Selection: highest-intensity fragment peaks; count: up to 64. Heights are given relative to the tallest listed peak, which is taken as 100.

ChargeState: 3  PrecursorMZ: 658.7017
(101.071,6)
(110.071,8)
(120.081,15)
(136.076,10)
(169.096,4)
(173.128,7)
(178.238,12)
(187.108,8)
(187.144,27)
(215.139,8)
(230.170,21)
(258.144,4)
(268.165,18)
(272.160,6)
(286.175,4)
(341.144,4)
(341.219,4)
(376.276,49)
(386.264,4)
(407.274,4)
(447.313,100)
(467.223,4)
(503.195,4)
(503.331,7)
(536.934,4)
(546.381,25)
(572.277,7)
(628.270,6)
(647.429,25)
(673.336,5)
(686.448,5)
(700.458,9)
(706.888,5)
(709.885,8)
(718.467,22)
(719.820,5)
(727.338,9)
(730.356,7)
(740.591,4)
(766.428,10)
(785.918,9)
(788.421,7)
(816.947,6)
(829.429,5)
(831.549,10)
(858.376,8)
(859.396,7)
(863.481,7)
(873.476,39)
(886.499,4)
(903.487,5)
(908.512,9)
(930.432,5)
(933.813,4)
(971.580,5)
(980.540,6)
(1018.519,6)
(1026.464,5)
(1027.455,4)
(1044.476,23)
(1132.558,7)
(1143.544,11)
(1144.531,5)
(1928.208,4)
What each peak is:
376.276,y1 +K(+229.16)
447.313,y2 +A
546.381,y3 +V
647.429,y4 +T
718.467,y5 +A
831.549,y6 +L
187.108,b2 +VS
286.175,b3 +V
859.396,b9
930.432,b10 +A
1044.476,b11 +N
1143.544,b12 +V
700.458,y5-H2O
407.274,y6-H2O^2
169.096,b2-H2O
268.165,b3-H2O
1026.464,b11-H2O
1027.455,b11-NH3
272.160,int ATV
101.071,immonium Q
230.170,tag ion
Interpretation: VSVMGGEQAANVLATVAK(+229.16)
Probability correct: 0.99
Modified residues: a TMT 6/10/11-plex tag on K18
Bonds covered: 11 of 17
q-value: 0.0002

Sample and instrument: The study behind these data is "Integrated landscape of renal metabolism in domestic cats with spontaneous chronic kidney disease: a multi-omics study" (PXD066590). Sample from Felis catus. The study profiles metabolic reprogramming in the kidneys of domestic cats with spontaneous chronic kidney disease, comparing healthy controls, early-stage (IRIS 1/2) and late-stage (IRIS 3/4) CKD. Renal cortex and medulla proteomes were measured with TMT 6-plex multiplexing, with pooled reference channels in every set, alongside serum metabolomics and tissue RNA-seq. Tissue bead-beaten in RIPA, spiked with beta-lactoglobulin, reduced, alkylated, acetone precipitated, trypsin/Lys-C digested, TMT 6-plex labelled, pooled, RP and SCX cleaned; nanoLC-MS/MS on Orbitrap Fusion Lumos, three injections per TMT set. Conditions of this sample: material: kidney medulla. The peptides result from digestion with trypsin. MS/MS acquired on Orbitrap Fusion Lumos.